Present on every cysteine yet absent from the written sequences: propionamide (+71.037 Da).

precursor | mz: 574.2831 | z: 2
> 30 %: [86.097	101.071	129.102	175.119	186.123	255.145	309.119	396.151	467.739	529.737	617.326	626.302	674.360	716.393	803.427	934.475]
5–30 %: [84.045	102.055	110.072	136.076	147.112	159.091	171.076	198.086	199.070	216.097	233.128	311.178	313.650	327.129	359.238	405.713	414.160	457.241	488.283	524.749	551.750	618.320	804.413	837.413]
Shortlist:
#1 ESQSVEEALR 99%
Theoretical neutral mass: 1146.5517 Da; Cleavages seen: 6 of 9; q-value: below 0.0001; Protein's organism: Bos taurus; Residues whose order the peaks leave open: E1-Q3, A8-L9
Peak assignments:
ion	m/z
y1	175.12
y3	359.24
y4	488.28
y5	617.33
y6	716.39
y7	803.43
y8-H2O^2+	457.24
b2-H2O	199.07
b3-H2O	327.13
b4-H2O	414.16
a1	102.06
immonium E-H2O	84.05
immonium L/I	86.10
immonium Q	101.07

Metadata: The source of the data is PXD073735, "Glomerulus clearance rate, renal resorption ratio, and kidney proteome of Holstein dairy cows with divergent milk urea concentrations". The sample was sourced from Bos taurus. Conditions of this sample: strain: German Holstein; material: kidney cortex and medulla; medium: total mixed ration, 15% crude protein. The protease used was trypsin. Mass spectrometer: Q Exactive HF.